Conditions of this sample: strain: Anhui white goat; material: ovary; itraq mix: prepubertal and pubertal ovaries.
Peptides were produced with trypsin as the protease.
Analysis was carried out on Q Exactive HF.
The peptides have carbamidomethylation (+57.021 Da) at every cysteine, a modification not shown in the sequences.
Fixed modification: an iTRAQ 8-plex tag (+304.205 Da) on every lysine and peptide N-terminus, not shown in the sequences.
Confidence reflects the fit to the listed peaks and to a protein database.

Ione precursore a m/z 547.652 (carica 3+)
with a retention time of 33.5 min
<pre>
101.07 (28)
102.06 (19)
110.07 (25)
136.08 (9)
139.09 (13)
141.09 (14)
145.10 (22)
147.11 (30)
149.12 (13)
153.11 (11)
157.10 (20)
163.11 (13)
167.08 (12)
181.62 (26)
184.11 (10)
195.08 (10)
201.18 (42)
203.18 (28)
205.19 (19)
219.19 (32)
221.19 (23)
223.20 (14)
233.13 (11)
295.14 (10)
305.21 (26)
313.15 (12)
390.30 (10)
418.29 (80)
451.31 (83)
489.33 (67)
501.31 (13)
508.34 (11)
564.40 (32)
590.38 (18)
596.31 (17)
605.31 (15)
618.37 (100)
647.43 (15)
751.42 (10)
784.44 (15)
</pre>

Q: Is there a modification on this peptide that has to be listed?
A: Yes. Reportable: oxidation on M7.

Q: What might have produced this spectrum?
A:
1) LAEPSQM[Oxidation]LK [0.98]

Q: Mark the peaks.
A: b3 618.37 | y1 451.31 | b1 418.29 | b2 489.33 | y2 564.40 | imm Q 101.07 | whole tag 305.21 | imm E 102.06 | a3 590.38 | y3-CH4SO 647.43 | b5-H2O 784.44 | a1 390.30

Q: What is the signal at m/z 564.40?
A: Identity of m/z 564.40: y2 - the last 2 residues (LK), charge 1+.